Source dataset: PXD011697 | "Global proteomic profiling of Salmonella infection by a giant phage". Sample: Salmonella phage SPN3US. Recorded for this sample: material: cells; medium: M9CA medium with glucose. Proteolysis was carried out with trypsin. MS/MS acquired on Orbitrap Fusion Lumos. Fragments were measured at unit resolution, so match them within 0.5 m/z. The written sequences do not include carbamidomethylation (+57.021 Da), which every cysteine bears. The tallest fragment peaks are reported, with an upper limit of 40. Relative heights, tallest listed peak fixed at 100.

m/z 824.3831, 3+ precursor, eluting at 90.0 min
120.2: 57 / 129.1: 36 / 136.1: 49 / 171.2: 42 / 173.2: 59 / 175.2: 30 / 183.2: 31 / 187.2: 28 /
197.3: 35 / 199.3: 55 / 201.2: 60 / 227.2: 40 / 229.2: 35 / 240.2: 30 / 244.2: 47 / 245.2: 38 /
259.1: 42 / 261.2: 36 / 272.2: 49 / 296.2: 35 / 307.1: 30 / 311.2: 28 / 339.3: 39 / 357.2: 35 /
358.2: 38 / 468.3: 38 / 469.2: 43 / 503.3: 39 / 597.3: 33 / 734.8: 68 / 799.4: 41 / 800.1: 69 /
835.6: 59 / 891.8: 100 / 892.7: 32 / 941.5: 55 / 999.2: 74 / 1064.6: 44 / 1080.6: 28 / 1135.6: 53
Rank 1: [-17.0265]-QQVEEMFQPGGELVHEFPVCK (90%)
Modified residues: cyclisation to pyroglutamate on the N-terminus
Molecular formula: C110H163N27O34S2
Calculated mass: 2470.1297 Da
Error: -0.9 ppm
Intensity explained: 22%
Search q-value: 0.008
From protein: Uncharacterized protein (SPN3US_0018, G5DEB1)
Measured neutral mass: 2470.127 Da
Ions assigned: imm F 120.2; y1-H2O 129.1; b2 240.2; y2 307.1; a3 311.2; b3 339.3; b4 468.3; y4 503.3; b5 597.3; y13²⁺ 734.8